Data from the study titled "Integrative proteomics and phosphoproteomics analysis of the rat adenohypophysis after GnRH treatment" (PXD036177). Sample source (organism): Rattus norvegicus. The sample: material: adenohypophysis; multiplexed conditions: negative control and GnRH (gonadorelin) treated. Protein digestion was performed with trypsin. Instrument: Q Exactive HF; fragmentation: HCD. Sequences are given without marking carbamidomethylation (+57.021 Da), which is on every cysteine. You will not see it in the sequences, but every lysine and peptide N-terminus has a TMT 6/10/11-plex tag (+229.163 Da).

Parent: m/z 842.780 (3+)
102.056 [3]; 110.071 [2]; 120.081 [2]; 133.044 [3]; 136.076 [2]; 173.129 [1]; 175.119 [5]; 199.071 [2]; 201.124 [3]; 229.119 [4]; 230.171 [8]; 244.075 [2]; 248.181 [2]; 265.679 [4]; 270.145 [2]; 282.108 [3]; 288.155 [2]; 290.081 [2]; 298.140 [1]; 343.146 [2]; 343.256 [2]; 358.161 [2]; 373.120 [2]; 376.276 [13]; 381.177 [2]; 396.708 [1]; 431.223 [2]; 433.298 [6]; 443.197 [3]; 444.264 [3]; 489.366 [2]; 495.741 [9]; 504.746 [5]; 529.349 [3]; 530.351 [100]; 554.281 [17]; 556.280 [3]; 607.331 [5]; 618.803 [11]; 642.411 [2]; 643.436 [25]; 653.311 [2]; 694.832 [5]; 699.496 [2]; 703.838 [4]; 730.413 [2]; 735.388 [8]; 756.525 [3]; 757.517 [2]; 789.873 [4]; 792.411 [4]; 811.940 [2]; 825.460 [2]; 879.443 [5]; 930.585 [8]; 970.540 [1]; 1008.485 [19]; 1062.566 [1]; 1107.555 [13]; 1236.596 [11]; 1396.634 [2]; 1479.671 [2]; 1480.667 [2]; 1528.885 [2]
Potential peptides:
1) DVYQGSEVECTVSSLLPGK, very high, 99%
Intensity explained: 70%; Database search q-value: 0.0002; Protein's organism: Rattus norvegicus; Order taken from the database: D1-V2, T11-V12
Fragment annotation: 376.276 [y1]; 433.298 [y2]; 530.351 [y3]; 265.679 [y3^2]; 643.436 [y4]; 756.525 [y5]; 930.585 [y7]; 444.264 [b2]; 607.331 [b3]; 735.388 [b4]; 792.411 [b5]; 879.443 [b6]; 1008.485 [b7]; 1107.555 [b8]; 1236.596 [b9]; 1396.634 [b10]; 1479.671 [b11-18]; 173.129 [internal TV-28]; 201.124 [internal TV]; 229.119 [internal EV]; 270.145 [internal TVS-18]; 288.155 [internal TVS]; 290.081 [internal EC]; 358.161 [internal EVE]; 102.056 [E immonium]; 133.044 [C(cam) immonium]; 136.076 [Y immonium]; 230.171 [cleaved tag]; 1480.667 [b11-18 M+1]